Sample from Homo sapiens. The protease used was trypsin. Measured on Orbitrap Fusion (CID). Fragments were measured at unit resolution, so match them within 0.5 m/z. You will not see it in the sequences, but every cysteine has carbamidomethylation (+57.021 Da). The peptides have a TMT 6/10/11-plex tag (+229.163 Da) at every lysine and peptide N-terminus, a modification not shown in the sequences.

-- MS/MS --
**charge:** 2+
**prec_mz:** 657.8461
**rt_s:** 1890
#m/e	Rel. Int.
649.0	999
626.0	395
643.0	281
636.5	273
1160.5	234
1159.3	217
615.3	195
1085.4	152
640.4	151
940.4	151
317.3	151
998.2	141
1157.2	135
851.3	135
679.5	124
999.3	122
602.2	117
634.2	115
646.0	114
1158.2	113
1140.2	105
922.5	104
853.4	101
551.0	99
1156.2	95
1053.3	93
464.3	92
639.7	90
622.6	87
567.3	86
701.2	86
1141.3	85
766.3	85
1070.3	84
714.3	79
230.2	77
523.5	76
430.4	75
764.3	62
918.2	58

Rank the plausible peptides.
SFSQSSSLSR
Confidence: confident
Competing matches: n/a

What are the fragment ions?
317.3	b(1)
464.3	b(2)
523.5	a(3)
551.0	b(3)
636.5	y(6)
649.0	precursor-H2O 2+
679.5	b(4)
764.3	y(7)
766.3	b(5)
851.3	y(8)
853.4	b(6)
922.5	b(7)-H2O
940.4	b(7)
998.2	y(9)
1053.3	b(8)

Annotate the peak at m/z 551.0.
The m/z 551.0 peak is b(3), meaning the first 3 residues (SFS), charge 1+.

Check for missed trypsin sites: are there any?
The peptide contains none.